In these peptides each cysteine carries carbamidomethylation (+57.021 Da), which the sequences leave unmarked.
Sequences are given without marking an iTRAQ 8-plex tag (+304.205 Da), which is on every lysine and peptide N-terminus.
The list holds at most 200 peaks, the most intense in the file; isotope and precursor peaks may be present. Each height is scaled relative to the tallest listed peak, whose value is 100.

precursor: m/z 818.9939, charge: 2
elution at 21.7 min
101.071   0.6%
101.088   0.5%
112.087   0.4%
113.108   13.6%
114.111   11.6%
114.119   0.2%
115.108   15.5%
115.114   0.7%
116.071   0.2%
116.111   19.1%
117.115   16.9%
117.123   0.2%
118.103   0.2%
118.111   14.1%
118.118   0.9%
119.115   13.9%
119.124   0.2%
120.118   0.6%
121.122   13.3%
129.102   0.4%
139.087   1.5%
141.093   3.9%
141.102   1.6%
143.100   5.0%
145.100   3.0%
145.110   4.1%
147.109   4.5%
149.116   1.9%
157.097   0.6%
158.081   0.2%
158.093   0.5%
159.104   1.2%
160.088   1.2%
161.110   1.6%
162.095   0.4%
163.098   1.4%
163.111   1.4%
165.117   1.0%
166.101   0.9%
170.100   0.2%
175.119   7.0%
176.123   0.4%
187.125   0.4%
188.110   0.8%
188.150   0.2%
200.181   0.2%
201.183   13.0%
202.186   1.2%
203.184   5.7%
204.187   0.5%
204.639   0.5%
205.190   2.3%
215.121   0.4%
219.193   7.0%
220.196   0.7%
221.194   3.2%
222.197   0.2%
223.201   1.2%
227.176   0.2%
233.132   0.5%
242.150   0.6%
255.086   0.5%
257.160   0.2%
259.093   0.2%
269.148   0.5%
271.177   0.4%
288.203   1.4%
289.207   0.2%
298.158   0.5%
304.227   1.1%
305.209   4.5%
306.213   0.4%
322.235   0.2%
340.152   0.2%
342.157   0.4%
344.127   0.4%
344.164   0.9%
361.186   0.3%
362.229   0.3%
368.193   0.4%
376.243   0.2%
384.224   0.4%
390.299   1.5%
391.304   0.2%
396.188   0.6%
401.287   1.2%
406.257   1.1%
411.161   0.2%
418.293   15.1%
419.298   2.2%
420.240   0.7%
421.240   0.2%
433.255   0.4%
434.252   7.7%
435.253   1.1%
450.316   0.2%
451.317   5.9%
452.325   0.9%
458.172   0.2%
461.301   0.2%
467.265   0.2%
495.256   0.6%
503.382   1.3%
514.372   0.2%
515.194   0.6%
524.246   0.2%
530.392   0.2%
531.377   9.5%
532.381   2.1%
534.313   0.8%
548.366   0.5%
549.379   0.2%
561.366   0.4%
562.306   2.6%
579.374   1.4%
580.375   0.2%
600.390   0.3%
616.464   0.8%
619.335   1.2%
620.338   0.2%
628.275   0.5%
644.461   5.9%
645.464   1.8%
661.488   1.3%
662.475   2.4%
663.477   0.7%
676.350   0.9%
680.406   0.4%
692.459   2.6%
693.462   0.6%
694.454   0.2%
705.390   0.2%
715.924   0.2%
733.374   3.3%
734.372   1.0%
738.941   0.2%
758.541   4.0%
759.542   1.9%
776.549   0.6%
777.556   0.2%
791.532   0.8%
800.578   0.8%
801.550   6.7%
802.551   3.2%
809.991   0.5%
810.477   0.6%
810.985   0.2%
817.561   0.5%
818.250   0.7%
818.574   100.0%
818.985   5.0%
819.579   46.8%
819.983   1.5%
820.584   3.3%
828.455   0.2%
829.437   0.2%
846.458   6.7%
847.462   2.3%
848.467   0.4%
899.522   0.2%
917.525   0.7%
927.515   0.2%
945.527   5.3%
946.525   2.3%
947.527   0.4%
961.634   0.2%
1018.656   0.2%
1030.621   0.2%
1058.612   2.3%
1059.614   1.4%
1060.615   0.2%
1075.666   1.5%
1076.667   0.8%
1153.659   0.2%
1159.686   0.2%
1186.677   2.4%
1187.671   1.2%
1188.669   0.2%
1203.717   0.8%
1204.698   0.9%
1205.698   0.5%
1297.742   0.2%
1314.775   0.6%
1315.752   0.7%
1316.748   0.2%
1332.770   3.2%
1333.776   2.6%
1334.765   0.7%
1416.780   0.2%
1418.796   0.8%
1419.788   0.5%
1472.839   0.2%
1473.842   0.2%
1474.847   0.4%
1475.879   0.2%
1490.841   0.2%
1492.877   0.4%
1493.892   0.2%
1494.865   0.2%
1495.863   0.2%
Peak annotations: 451.317 = y1; 579.374 = y2; 692.459 = y3; 791.532 = y4; 961.634 = y6; 1018.656 = y7; 1075.666 = y8; 1203.717 = y9; 434.252 = b1; 562.306 = b2; 619.335 = b3; 676.350 = b4; 733.374 = b5; 846.458 = b6; 945.527 = b7; 1058.612 = b8; 1186.677 = b9; 561.366 = y2-18; 828.455 = b6-18; 829.437 = b6-17; 927.515 = b7-18; 406.257 = a1; 534.313 = a2; 917.525 = a7; 1030.621 = a8; 809.991 = parent-18(2+); 810.477 = parent-17(2+); 101.071 = immonium Q; 305.209 = whole tag; 113.108 = tag reporter; 114.111 = tag reporter; 114.119 = tag reporter; 115.108 = tag reporter; 115.114 = tag reporter; 116.111 = tag reporter; 117.115 = tag reporter; 118.103 = tag reporter; 118.111 = tag reporter; 118.118 = tag reporter; 119.115 = tag reporter; 120.118 = tag reporter; 121.122 = tag reporter; 306.213 = whole tag isotope; 435.253 = b1 isotope; 452.325 = y1 isotope; 580.375 = y2 isotope; 620.338 = b3 isotope; 693.462 = y3 isotope; 734.372 = b5 isotope; 810.985 = parent-17(2+) isotope; 847.462 = b6 isotope; 848.467 = b6 2nd isotope; 946.525 = b7 isotope; 947.527 = b7 2nd isotope; 1059.614 = b8 isotope; 1060.615 = b8 2nd isotope; 1076.667 = y8 isotope; 1187.671 = b9 isotope; 1188.669 = b9 2nd isotope
Proposed peptide: EQGGGLVLQK
Posterior probability: 0.99
Other possibilities: none in contention
Formula: C58[13C]14H125N19[15N]2O21
Calculated mass: 1635.9769 Da
Precursor error: -2.2 ppm
Share of listed intensity explained: 36%
Backbone bonds with an ion: 9 of 9
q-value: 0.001
Organism: Microcystis aeruginosa
Stretches of unproven order: none

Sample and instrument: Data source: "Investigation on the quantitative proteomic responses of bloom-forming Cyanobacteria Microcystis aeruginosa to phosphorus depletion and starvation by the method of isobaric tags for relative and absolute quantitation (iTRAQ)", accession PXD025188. Sample species: Microcystis aeruginosa. Experimental condition: strain: FACHB-905; material: cells; medium: BG-11 with varied phosphorus; time: 7 days; mixed conditions: phosphorus 5.4 mg/L (2 replicates), 0.054 mg/L (3 replicates), 0 mg/L (3 replicates); fraction: SCX fraction 6. The peptides result from digestion with trypsin. The fragmentation method was HCD, and the measurements were made on Q Exactive HF.